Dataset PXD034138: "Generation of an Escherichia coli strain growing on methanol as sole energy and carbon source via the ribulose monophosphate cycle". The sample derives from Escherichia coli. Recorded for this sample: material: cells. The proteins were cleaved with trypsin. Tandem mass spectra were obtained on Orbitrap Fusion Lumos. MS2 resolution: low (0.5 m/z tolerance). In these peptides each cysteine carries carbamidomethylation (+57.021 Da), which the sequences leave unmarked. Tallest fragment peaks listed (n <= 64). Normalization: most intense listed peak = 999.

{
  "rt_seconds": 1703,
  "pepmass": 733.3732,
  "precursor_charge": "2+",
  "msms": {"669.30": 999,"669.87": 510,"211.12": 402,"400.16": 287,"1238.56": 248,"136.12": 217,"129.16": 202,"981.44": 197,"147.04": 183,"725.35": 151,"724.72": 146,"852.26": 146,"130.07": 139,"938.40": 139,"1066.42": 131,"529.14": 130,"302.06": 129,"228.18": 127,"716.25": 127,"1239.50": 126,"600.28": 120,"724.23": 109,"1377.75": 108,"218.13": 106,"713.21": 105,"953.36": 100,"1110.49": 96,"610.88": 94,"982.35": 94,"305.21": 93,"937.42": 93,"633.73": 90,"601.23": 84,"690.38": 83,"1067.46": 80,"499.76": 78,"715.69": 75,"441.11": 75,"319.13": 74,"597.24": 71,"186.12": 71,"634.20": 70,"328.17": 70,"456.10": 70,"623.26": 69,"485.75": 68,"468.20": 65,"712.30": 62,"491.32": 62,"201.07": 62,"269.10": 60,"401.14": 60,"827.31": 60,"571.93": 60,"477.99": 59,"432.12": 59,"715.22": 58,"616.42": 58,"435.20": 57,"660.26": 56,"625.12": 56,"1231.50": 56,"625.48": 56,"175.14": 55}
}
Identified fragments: 129.16 -> y1-H2O; 136.12 -> imm. Y; 147.04 -> y1; 201.07 -> y2-NH3; 211.12 -> b2-NH3; 218.13 -> y2; 228.18 -> b2; 305.21 -> y3; 400.16 -> b4; 401.14 -> b4 13C; 435.20 -> b8++; 468.20 -> y4; 499.76 -> b9++; 529.14 -> b5; 597.24 -> y5; 600.28 -> b6; 610.88 -> y11-H2O++; 660.26 -> b12++; 713.21 -> b7; 724.23 -> precursor-H2O++; 725.35 -> precursor-NH3++; 937.42 -> y8; 981.44 -> b9-NH3; 982.35 -> b9-NH3 13C; 1066.42 -> y9; 1067.46 -> y9 13C; 1231.50 -> b11-NH3; 1238.56 -> y11; 1239.50 -> y11 13C
Best hit: ARGDEALREYSAK, probability 0.99
PTMs: none | Theoretical neutral mass: 1464.7321 Da | Explained intensity: 47% | Bonds covered: 10 of 12 | Order not fixed by the main ion series: A1-R2, G3-D4